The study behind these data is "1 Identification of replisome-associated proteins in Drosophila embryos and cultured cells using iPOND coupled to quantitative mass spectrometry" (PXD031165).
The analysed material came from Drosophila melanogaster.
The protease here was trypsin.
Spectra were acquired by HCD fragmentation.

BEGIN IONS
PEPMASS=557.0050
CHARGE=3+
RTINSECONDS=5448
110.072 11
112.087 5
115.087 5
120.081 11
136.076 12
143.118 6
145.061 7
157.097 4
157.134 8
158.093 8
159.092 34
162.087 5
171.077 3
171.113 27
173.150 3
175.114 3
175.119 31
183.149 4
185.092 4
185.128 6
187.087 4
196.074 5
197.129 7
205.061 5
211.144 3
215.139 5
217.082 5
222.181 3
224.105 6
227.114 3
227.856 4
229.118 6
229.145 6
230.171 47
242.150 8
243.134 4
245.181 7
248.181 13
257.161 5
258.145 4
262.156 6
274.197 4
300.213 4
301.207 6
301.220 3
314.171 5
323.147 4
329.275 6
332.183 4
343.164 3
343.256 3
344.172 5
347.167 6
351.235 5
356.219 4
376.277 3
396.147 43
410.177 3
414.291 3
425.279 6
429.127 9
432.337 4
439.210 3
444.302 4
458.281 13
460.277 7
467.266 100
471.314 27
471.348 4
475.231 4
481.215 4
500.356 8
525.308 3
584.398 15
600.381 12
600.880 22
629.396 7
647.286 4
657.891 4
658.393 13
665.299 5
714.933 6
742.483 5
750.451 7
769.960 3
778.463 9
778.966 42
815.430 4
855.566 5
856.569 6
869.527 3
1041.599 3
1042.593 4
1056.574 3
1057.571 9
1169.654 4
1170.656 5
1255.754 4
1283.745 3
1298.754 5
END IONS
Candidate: IGALDTSRLIELLVR (prob. 99%)
Molecular formula: C74H133N21O22
Mass error: -0.1 ppm
Matched intensity: 17%
Backbone bonds with an ion: 10 of 14
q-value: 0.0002
Source protein: Leucine-rich PPR motif-containing protein, mitochondrial (bsf, Q9VJ86)
Species: Drosophila melanogaster
Precursor neutral mass: 1667.993 Da
Residues whose order the peaks leave open: T6-R8, L12-V14
Fragment annotation:
mz,ion
175.119,y1
171.113,b2
600.381,y10^2
778.463,y14^2
158.093,y1-17
500.356,y4
242.150,b3
629.396,y5
143.118,a2
257.161,y2-17
742.483,y6
112.087,Imm-R-17
1170.656,b11+i
855.566,y7
1169.654,b11
657.891,y11^2